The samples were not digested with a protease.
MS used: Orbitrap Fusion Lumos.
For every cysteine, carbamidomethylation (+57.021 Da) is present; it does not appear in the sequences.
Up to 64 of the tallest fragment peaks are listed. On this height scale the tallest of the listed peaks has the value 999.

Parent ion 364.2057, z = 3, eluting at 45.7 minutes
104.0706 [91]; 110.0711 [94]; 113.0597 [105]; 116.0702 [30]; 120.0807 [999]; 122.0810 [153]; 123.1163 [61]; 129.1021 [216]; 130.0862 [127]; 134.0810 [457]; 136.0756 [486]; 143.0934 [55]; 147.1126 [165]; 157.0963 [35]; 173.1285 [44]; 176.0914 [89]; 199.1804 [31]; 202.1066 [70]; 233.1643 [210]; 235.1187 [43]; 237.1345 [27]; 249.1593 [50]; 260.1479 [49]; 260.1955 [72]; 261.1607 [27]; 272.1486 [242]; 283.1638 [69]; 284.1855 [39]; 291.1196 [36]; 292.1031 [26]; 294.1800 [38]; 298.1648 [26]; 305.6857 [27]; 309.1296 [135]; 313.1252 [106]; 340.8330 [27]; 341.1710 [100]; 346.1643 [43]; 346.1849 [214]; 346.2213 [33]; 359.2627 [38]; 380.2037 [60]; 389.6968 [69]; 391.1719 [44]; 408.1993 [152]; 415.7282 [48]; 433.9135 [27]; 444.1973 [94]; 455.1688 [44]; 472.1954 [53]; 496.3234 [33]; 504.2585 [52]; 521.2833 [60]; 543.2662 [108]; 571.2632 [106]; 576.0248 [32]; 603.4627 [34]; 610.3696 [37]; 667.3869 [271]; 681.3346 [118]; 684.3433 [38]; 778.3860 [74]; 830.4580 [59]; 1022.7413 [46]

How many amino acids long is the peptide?
A total of 9 residues.

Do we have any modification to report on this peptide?
Negative.

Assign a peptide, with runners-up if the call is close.
FLYGNHVLK
Estimated probability: 99%
Next best: n/a

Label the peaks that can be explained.
147.1126 (y1) | 260.1955 (y2) | 359.2627 (y3) | 496.3234 (y4) | 610.3696 (y5) | 305.6857 (y5++) | 667.3869 (y6) | 830.4580 (y7) | 415.7282 (y7++) | 261.1607 (b2) | 129.1021 (y1-H2O) | 130.0862 (y1-NH3) | 233.1643 (a2) | 237.1345 (internal-HV) | 309.1296 (internal-GNH) | 408.1993 (internal-GNHV) | 472.1954 (internal-YGNH) | 110.0711 (immonium H) | 120.0807 (immonium F) | 136.0756 (immonium Y)

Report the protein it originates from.
60S ribosome subunit biogenesis protein NIP7 homolog (NIP7, Q9Y221), residues 107 to 115.

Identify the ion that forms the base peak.
The peak at m/z 120.0807 belongs to immonium F, i.e. the immonium ion of phenylalanine.